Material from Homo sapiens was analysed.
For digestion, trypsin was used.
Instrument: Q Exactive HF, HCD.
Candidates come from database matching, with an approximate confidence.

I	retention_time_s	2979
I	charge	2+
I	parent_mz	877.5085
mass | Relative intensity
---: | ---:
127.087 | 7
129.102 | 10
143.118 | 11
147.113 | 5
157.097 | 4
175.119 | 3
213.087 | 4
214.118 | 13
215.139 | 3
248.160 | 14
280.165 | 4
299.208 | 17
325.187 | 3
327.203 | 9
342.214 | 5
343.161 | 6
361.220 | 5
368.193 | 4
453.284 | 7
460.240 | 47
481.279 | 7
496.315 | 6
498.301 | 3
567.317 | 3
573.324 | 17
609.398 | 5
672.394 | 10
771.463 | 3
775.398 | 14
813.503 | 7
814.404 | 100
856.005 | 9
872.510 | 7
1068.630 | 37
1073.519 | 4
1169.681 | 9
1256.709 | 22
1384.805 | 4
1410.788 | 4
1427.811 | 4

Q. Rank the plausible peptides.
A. GVGIK[+43.0058]STPVTVVLPDTK (90%)

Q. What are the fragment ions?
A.
129.102 a(2)
147.113 y(1)
157.097 b(2)
213.087 internal PD
214.118 b(3)
248.160 y(2)
299.208 a(4)
327.203 b(4)
342.214 internal GIK[+43.0058]
460.240 y(4)
481.279 b(5)-NH3
496.315 internal PVTVV
498.301 b(5)
573.324 y(5)
609.398 internal PVTVVL
672.394 y(6)
771.463 y(7)
872.510 y(8)
1068.630 y(10)
1169.681 y(11)
1256.709 y(12)
1410.788 y(13)-NH3
1427.811 y(13)

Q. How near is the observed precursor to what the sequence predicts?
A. The computed m/z is 877.5066; the error is therefore +2.2 ppm.

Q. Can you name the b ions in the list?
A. b2, b3, b4 and b5.

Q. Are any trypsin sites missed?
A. None present.